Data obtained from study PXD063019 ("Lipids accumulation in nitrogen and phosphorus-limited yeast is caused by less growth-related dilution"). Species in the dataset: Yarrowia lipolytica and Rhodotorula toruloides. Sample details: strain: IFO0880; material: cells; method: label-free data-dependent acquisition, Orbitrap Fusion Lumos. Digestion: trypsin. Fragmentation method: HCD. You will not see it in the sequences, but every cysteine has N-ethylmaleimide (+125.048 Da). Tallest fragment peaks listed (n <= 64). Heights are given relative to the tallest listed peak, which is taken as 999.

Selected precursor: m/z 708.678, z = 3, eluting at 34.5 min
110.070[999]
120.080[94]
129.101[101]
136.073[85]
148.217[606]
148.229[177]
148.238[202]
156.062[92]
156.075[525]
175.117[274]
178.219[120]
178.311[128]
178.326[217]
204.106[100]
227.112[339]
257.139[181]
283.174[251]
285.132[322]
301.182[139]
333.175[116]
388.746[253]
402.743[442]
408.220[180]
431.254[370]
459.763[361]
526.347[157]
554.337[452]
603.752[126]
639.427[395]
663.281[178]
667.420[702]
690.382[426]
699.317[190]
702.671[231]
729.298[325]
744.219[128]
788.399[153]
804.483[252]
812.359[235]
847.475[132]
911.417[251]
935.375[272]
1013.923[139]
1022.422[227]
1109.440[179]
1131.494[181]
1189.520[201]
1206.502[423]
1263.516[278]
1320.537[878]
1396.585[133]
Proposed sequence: RVLGQLHGGPSSCSATGTN[+0.9840]R
Conf.: good
Elemental formula: C86H142N30O31S
Intensity explained: 52%
Backbone bonds with an ion: 9 of 19
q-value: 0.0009
Species: Achromobacter lyticus
Order not shown by the fragments: R1-Q5, C13-N19
Peak identities:
110.070: imm. H
1320.537: y13
667.420: b6
554.337: b5
402.743: b7²⁺
1206.502: y11
639.427: a6
431.254: b8²⁺
459.763: b9²⁺
729.298: y14²⁺
1263.516: y12
175.117: y1
935.375: y8
804.483: b7
702.671: precursor-H2O³⁺
1022.422: y9
1109.440: y10
603.752: y11²⁺
120.080: b2-NH3²⁺